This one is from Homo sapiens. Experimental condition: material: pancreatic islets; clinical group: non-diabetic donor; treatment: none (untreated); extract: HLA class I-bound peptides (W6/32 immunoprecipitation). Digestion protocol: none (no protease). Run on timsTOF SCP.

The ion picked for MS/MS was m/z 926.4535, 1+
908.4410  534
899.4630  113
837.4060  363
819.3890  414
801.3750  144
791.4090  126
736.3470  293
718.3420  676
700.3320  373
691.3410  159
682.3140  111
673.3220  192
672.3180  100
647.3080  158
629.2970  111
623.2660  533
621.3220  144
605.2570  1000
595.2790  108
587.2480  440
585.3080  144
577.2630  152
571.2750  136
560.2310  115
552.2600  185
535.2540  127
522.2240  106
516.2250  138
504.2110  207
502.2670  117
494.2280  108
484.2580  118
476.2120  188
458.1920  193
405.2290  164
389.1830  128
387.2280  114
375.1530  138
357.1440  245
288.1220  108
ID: SEASFTLTA
Assignment confidence: very high
Other possibilities: none close
PTMs: none; Monoisotopic mass: 925.4393 Da; Matched intensity: 58%; Backbone bonds with an ion: 6 of 8; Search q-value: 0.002; Protein: A-kinase anchor protein 12 (AKAP12, Q02952); Residues: 1415-1423; Order not shown by the fragments: S1-A3
Identified fragments:
288.1220 → b3
357.1440 → b4-H2O
375.1530 → b4
387.2280 → y4-H2O
405.2290 → y4
494.2280 → a5
504.2110 → b5-H2O
522.2240 → b5
595.2790 → a6
605.2570 → b6-H2O
621.3220 → y6-H2O
623.2660 → b6
718.3420 → b7-H2O
736.3470 → b7
819.3890 → b8-H2O
837.4060 → b8
908.4410 → p-H2O